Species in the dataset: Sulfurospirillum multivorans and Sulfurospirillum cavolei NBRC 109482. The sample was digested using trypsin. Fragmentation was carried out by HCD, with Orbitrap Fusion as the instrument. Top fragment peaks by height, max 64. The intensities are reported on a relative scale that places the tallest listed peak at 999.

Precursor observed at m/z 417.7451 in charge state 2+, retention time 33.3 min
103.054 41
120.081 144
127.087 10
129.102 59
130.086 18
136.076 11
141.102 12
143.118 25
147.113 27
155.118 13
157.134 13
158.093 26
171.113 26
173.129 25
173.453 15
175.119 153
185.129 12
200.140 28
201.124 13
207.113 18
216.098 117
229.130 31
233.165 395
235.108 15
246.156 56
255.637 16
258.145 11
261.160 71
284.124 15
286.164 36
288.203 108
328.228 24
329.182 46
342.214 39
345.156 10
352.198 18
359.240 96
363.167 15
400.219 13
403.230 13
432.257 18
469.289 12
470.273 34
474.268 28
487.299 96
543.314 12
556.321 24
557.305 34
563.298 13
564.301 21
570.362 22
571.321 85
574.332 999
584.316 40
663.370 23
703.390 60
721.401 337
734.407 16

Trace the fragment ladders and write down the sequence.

Precursor m/z 417.7451 at 2+ works out to 833.476 Da neutral mass.

y series, read from the C-terminus, starting from water plus a proton (19.018):
y1 175.119: +156.101 = R
y2 246.156: +71.037 = A
y3 359.240: +113.084 = L/I
y4 487.299: +128.059 = Q
y5 574.332: +87.033 = S
y6 721.401: +147.069 = F
MH+ exceeds the last y ion by 113.08, corresponding to L/I

Record: peptide LFSQIAR, matched; mass 833.476 Da, calculated. These steps cannot tell L from I.

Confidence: secure
Peak labels: 175.119 is y1; 246.156 is y2; 359.240 is y3; 487.299 is y4; 574.332 is y5; 721.401 is y6; 261.160 is b2; 158.093 is y1-NH3; 229.130 is y2-NH3; 342.214 is y3-NH3; 469.289 is y4-H2O; 470.273 is y4-NH3; 556.321 is y5-H2O; 557.305 is y5-NH3; 703.390 is y6-H2O; 352.198 is y6-H2O++; 571.321 is b5-H2O; 233.165 is a2; 157.134 is internal-IA-CO; 185.129 is internal-IA; 207.113 is internal-FS-CO; 216.098 is internal-SQ; 235.108 is internal-FS; 329.182 is internal-SQI; 345.156 is internal-FSQ-H2O; 363.167 is internal-FSQ; 400.219 is internal-SQIA; 120.081 is imm F